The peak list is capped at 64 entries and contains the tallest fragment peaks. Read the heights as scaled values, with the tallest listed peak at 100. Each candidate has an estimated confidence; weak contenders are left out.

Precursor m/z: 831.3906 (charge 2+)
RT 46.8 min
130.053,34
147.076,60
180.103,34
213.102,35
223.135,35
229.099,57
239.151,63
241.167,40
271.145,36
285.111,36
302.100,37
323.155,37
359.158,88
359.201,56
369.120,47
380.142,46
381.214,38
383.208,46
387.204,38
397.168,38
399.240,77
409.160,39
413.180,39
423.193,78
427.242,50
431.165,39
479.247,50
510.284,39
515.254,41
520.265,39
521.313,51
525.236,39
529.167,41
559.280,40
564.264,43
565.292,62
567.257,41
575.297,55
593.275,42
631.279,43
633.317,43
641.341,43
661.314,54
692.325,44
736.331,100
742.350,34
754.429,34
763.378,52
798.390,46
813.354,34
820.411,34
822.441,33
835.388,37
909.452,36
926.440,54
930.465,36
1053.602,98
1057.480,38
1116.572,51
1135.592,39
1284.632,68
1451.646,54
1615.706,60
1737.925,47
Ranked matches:
* AIYNMIGYPNFIMD: 90%
Calculated monoisotopic mass: 1660.7629 Da
Precursor error: +2.2 ppm
Share of listed intensity explained: 10%
Bonds covered: 4 of 13
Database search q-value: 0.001
Organism: Homo sapiens
Interpreted peaks: 736.331 [y6]; 926.440 [b8]; 763.378 [b7]; 593.275 [b5]; 525.236 [y4]

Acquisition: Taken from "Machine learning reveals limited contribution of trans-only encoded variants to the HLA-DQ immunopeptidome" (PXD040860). Organism: Homo sapiens. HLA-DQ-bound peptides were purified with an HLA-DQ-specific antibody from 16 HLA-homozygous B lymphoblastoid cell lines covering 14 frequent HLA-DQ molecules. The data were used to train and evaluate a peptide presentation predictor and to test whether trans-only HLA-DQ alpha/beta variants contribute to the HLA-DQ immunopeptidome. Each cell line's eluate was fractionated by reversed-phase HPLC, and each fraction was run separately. Sample preparation did not include digestion with a protease. The instrument was TripleTOF 5600.